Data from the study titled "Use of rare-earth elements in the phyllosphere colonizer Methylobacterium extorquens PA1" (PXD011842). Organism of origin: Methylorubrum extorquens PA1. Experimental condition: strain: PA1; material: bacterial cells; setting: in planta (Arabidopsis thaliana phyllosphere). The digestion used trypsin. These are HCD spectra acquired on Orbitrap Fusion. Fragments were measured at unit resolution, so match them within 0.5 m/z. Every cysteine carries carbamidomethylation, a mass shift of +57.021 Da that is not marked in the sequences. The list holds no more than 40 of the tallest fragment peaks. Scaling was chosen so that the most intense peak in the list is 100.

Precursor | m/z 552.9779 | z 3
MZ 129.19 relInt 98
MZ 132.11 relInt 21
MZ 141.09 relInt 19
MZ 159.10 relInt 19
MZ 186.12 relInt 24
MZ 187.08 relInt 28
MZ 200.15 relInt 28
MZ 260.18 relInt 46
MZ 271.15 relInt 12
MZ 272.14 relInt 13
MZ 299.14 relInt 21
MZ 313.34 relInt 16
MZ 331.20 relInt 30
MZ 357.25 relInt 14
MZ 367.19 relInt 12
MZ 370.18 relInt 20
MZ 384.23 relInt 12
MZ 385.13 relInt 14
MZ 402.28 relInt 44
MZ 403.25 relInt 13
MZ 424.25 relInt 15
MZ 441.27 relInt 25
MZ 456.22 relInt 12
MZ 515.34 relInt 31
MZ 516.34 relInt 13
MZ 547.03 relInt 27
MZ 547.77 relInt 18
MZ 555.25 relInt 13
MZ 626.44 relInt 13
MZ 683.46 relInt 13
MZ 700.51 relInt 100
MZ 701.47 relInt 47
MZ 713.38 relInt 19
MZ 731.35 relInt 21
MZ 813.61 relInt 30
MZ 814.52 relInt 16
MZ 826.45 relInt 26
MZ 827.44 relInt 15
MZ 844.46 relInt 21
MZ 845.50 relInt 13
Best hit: ADGETVTGLIGQLAAKL - secure
Modified residues: none; Calculated monoisotopic mass: 1655.9094 Da; Intensity explained: 64%; Order taken from the database: A1-D2, G3-G8, G11-Q12
Matched peaks:
y1	132.11
a2	159.10
b2	187.08
y2	260.18
y3	331.20
b8-H2O++	357.25
y4-H2O	384.23
y4	402.28
y4 13C	403.25
b5-H2O	456.22
y5	515.34
y5 13C	516.34
p-H2O+++	547.03
b6-H2O	555.25
y6-NH3	626.44
y7-NH3	683.46
y7	700.51
y7 13C	701.47
b8	731.35
y8	813.61
y8 13C	814.52
b9-H2O	826.45
b9-H2O 13C	827.44
b9	844.46
b9 13C	845.50